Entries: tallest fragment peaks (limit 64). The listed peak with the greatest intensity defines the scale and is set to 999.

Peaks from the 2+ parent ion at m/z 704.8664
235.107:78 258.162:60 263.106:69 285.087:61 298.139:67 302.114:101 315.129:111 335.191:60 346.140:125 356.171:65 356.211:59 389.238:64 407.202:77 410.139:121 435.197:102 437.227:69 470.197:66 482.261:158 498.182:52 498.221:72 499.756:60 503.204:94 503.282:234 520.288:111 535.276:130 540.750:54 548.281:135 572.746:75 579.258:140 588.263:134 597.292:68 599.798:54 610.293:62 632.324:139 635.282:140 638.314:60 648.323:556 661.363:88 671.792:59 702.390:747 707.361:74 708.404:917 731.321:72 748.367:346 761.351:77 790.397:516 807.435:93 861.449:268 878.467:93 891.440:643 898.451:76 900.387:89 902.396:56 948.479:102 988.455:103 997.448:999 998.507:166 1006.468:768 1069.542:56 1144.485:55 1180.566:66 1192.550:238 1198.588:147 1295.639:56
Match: IPEAHILEMAER, probability 99%
Monoisotopic mass: 1407.7180 Da; Matched intensity: 23%; Backbone bonds with an ion: 7 of 11; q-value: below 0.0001; Neutral mass: 1407.718 Da
Interpreted peaks:
298.139,PEA internal
435.197,PEAH internal
499.756,y8++
520.288,a5
535.276,y9++
548.281,b5
599.798,y10++
635.282,y5
648.323,y11++
661.363,b6
748.367,y6
861.449,y7
998.507,y8
1069.542,y9
1180.566,y10-H2O
1198.588,y10
1295.639,y11
Apparently also in the isolation window: DFM[Oxidation]PSDTDFSTK, 2+, precursor 703.79. Ions: y3 335.191, b3 410.139, y4 482.261, y8 900.387, y9 997.448, y10 1144.485

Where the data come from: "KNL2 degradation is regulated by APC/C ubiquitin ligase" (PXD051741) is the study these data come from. The specimen is from Arabidopsis thaliana. Recorded for this sample: extract: IgG bead affinity purification, in-gel tryptic digest. Enzyme: trypsin. The instrument in this experiment was maXis.